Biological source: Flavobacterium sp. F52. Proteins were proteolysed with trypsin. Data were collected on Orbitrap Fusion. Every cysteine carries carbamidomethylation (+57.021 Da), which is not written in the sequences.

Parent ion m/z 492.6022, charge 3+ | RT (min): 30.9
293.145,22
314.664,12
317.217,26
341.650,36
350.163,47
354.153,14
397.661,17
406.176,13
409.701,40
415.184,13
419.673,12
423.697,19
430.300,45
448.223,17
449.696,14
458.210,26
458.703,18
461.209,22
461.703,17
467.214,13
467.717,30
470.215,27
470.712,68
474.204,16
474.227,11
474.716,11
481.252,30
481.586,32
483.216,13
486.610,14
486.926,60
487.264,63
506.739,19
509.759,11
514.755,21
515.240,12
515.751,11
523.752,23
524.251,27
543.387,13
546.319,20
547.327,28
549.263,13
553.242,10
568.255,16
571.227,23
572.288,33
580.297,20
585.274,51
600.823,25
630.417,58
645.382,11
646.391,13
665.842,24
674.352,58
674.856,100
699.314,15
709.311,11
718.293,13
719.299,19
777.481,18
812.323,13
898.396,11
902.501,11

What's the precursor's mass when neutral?
Using (m/z − 1.00728) × 3, the mass is 1474.785 Da.

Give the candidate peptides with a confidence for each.
1. KFGDHNFSILIGK (0.99)

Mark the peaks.
b5++ (293.145) | y3 (317.217) | b6-NH3++ (341.650) | b6++ (350.163) | b7-NH3++ (415.184) | b7++ (423.697) | y4 (430.300) | b4 (448.223) | b8-H2O++ (458.210) | b8-NH3++ (458.703) | b8++ (467.214) | p-NH3+++ (486.926) | p-NH3+++ isotope (487.264) | b9-H2O++ (514.755) | b9-NH3++ (515.240) | b9++ (523.752) | b9++ isotope (524.251) | y5 (543.387) | b5-NH3 (568.255) | b10++ (580.297) | b5 (585.274) | y11++ (600.823) | y6 (630.417) | y12-NH3++ (665.842) | y12++ (674.352) | b6 (699.314) | y7 (777.481)

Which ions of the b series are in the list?
b4, b5, b6, b7, b8, b9 and b10.

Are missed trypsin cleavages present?
Number missed: 1, directly after K1.

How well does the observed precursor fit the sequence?
Computed m/z 492.6050, giving -5.7 ppm error.